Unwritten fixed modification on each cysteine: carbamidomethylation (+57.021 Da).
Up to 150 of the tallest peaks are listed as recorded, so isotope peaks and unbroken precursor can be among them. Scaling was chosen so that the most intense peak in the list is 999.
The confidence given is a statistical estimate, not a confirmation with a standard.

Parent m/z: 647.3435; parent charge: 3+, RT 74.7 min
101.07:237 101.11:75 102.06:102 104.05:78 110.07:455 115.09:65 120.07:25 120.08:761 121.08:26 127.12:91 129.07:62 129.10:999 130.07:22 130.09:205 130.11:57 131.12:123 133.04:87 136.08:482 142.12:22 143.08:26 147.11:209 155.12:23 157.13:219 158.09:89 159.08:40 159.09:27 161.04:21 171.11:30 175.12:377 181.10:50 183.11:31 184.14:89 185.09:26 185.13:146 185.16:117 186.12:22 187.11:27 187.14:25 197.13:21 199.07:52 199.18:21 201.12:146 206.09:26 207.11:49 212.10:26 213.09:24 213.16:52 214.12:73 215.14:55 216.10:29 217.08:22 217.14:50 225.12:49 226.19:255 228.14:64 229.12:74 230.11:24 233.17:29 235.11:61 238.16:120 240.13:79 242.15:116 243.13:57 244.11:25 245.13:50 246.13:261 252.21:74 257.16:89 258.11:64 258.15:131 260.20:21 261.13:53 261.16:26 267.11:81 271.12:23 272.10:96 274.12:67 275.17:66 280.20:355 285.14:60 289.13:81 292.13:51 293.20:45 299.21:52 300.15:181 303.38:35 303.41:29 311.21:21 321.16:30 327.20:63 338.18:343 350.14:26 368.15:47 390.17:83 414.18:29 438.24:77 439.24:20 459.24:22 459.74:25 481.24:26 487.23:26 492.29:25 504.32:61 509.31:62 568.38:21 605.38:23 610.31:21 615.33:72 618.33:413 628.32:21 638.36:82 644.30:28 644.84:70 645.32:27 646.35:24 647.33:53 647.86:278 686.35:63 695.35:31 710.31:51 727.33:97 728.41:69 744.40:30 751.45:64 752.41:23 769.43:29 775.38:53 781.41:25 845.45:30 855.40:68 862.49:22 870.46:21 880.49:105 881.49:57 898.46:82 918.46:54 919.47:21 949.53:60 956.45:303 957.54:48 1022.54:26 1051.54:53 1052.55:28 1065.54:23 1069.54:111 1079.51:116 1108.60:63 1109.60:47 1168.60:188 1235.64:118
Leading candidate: KCIGGVIFFHETLYQK (99%)
Modifications: only the fixed ones | Chemical formula: C91H138N22O23S | Calculated monoisotopic mass: 1939.0026 Da | Mass error: +3.1 ppm | Share of listed intensity explained: 38% | Source protein: Fructose-bisphosphate aldolase (ALDOC, A0ABI7ZFD5) | Organism: Felis catus
Assigned peaks: 101.07 imm Q, 101.11 a1, 102.06 imm E, 110.07 imm H, 120.08 imm F, 121.08 imm F isotope, 129.10 y1-H2O, 130.09 y1-NH3, 130.11 y1-H2O isotope, 133.04 imm C(cam), 136.08 imm Y, 147.11 y1, 214.12 internal GGV, 228.14 internal IGG, 257.16 y2-H2O, 258.15 y2-NH3, 271.12 b2-H2O, 272.10 b2-NH3, 275.17 y2, 289.13 b2, 327.20 internal IGGV, 368.15 internal HET, 438.24 y3, 439.24 y3 isotope, 459.24 b4, 459.74 y7^2+, 481.24 internal HETL, 615.33 b6, 644.84 b11^2+, 686.35 b12-H2O^2+, 695.35 b12^2+, 728.41 b7, 781.41 y6, 918.46 y7, 919.47 y7 isotope, 1022.54 b9, 1065.54 y8

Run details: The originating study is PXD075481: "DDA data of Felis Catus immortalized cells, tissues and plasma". Biological source: Felis catus. Sample conditions: material: brain tissue; health: healthy. enzyme=trypsin. Instrument: Q Exactive HF; fragmentation: HCD.